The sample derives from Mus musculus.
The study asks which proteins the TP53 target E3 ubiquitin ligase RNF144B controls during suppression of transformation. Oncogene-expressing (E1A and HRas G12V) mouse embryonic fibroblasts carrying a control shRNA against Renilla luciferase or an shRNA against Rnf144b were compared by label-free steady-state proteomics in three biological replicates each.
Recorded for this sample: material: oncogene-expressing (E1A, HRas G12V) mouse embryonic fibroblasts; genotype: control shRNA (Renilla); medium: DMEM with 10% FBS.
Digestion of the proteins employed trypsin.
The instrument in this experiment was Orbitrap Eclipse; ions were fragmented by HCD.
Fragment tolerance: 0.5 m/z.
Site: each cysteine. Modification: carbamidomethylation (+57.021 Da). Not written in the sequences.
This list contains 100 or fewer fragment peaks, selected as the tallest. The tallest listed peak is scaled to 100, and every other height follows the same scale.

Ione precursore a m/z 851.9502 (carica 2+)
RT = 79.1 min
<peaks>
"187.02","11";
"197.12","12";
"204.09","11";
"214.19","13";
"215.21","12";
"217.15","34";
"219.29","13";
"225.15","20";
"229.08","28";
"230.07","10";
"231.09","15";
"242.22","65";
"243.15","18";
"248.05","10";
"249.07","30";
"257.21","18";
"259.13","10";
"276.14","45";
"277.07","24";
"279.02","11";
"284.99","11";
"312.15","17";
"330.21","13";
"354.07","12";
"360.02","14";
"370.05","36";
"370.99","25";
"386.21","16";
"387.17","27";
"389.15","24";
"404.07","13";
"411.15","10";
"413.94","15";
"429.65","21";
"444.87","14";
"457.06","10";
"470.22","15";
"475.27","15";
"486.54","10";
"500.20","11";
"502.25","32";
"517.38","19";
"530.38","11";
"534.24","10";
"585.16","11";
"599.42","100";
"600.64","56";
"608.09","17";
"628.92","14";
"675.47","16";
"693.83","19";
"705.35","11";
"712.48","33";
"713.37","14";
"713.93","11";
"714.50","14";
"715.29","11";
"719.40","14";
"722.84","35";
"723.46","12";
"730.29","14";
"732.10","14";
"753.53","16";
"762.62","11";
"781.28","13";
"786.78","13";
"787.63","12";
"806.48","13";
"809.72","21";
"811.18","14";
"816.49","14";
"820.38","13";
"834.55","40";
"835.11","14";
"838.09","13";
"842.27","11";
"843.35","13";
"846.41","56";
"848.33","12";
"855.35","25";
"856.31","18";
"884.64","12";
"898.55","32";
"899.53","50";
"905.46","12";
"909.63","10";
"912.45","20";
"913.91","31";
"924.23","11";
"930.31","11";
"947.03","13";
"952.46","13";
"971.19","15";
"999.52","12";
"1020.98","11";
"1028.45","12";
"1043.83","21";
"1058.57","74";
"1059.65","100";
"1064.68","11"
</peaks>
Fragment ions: 214.19 a2, 225.15 b2-NH3, 242.22 b2, 259.13 y2-NH3, 276.14 y2, 500.20 b4-NH3, 502.25 y4, 517.38 b4, 599.42 y5, 712.48 y6, 713.37 y6 iso1, 898.55 y8, 1058.57 y9
Match: LQQFQCGELPLLTR (99%)
Modified residues: only the fixed ones
Calculated monoisotopic mass: 1701.8872 Da
Cleavages seen: 8 of 13
Source protein: CST complex subunit CTC1 (Ctc1, Q5SUQ9)
Taxon: Mus musculus
Precursor neutral mass: 1701.886 Da
Order not shown by the fragments: L1-Q2, Q3-F4, G7-E8, T13-R14